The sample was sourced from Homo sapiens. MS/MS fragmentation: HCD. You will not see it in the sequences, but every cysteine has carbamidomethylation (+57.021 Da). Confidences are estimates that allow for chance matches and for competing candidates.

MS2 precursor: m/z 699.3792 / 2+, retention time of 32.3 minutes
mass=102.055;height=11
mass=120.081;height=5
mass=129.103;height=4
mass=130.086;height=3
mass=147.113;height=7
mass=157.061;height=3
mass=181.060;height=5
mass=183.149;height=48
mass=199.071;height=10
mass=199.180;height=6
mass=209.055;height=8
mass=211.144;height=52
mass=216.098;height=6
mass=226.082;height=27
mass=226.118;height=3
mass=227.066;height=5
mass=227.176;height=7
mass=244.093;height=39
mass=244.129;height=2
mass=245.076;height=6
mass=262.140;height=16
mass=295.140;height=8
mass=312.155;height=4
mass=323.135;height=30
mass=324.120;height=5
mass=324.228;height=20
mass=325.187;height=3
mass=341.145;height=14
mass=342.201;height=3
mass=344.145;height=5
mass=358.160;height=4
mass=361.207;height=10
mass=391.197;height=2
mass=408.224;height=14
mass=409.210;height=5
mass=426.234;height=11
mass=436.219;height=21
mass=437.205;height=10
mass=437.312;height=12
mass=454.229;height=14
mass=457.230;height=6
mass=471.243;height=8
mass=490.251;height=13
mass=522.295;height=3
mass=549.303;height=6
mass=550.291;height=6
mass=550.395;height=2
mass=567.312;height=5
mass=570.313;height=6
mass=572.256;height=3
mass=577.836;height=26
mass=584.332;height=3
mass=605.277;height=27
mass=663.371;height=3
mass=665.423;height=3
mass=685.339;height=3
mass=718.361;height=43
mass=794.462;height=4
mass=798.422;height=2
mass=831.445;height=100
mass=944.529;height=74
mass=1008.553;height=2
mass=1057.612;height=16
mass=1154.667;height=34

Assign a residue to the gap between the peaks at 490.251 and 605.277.
The step is 115.026; aspartate (D) has residue mass 115.027 and matches it.

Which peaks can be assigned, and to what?
147.113: y1
262.140: y2
361.207: y3
490.251: y4
605.277: y5
718.361: y6
831.445: y7
944.529: y8
1057.612: y9
1154.667: y10
577.836: y10++
244.093: b2
341.145: b3
454.229: b4
567.312: b5
129.103: y1-H2O
130.086: y1-NH3
244.129: y2-H2O
226.082: b2-H2O
227.066: b2-NH3
323.135: b3-H2O
324.120: b3-NH3
436.219: b4-H2O
437.205: b4-NH3
549.303: b5-H2O
550.291: b5-NH3
663.371: b6-NH3
102.055: a1
216.098: a2
426.234: a4
183.149: int PL-CO
199.180: int LI-CO
211.144: int PL
227.176: int LI
245.076: int DE
324.228: int PLI
325.187: int NPL
342.201: int LID
344.145: int DEV
358.160: int IDE
437.312: int PLIL
457.230: int IDEV
471.243: int LIDE
550.395: int PLILI
665.423: int PLILID

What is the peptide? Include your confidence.
ENPLILIDEVDK
Confidence: 0.99

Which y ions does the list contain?
y1, y2, y3, y4, y5, y6, y7, y8, y9 and y10.

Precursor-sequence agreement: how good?
The calculated m/z comes out at 699.3798, for an error of -0.8 ppm.

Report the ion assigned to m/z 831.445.
The signal at m/z 831.445 is annotated y7: the last 7 residues (LIDEVDK), charge 1+.